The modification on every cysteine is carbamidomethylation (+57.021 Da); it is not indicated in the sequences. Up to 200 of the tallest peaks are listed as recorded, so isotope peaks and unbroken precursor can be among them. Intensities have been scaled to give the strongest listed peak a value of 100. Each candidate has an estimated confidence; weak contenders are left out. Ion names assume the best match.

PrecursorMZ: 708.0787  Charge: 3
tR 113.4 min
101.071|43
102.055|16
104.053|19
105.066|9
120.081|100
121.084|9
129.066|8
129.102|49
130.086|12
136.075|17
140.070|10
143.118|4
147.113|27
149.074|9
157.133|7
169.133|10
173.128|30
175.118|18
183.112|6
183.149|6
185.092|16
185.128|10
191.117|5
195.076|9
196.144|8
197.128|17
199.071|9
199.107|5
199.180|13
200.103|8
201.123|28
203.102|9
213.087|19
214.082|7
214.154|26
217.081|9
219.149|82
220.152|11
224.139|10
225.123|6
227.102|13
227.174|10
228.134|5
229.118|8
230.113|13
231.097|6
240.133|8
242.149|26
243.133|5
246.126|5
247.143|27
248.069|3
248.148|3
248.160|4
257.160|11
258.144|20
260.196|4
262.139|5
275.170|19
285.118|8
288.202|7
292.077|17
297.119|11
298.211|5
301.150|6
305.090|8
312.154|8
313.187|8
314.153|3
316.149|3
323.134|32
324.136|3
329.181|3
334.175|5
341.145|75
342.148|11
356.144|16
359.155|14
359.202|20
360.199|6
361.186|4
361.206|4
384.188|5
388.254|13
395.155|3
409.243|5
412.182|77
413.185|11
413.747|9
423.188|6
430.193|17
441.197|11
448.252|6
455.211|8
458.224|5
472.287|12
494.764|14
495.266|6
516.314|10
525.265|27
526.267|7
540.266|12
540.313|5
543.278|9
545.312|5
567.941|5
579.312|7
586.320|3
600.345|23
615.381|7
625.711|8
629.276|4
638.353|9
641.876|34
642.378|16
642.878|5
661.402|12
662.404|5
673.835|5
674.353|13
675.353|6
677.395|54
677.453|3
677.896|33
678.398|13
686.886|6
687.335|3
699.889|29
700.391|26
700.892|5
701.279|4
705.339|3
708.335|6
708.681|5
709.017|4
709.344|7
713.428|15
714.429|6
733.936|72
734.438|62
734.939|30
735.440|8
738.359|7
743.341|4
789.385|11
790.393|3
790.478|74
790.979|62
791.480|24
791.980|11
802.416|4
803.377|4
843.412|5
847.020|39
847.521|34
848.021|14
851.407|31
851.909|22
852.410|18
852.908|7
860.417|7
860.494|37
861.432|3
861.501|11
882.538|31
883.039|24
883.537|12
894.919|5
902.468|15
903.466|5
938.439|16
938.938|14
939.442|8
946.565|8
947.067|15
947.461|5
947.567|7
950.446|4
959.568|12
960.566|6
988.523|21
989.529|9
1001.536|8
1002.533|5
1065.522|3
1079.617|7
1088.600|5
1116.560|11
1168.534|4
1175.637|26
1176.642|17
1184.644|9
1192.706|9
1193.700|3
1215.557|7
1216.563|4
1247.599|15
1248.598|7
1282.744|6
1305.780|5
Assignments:
147.113  y1 +K
275.170  y2 +Q
388.254  y3 +I
516.314  y4 +Q
615.381  y5 +V
1282.744  y11
641.876  y11^2+
677.395  y12^2+ +A
733.936  y13^2+ +L
790.478  y14^2+ +I
847.020  y15^2+ +L
882.538  y16^2+ +A
946.565  y17^2+ +Q
231.097  b2 +ET
359.155  b3 +Q
430.193  b4 +A
543.278  b5 +L
129.102  y1-H2O
130.086  y1-NH3
257.160  y2-H2O
258.144  y2-NH3
213.087  b2-H2O
341.145  b3-H2O
412.182  b4-H2O
525.265  b5-H2O
638.353  b6-H2O
102.055  a1
203.102  a2
298.211  int ALI
301.150  int TQA
313.187  int QAL
101.071  Q immonium
342.148  b3-H2O iso1
413.185  b4-H2O iso1
526.267  b5-H2O iso1
642.378  y11^2+ iso1
642.878  y11^2+ iso2
677.896  y12^2+ iso1
678.398  y12^2+ iso2
734.438  y13^2+ iso1
734.939  y13^2+ iso2
735.440  y13^2+ iso3
790.979  y14^2+ iso1
791.480  y14^2+ iso2
791.980  y14^2+ iso3
847.521  y15^2+ iso1
848.021  y15^2+ iso2
883.039  y16^2+ iso1
883.537  y16^2+ iso2
947.067  y17^2+ iso1
947.567  y17^2+ iso2
Proposed peptide: ETQALILAPTRELAVQIQK [very high, 99%]
Modified residues: none; Elemental formula: C94H164N26O29; Error: -0.7 ppm; Share of listed intensity explained: 43%; Cleavages seen: 12 of 18; Protein match: Eukaryotic initiation factor 4A-III (EIF4A3, P38919); Species: Homo sapiens; Observed mass: 2121.214 Da; Order taken from the database: E1-T2, P9-A14

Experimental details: The sample comes from Homo sapiens. Sample details: method: strong cation exchange fractionation; extract: strong cation exchange peptide fraction; fraction: SCX fraction 5. Digest: trypsin. Fragmented using HCD.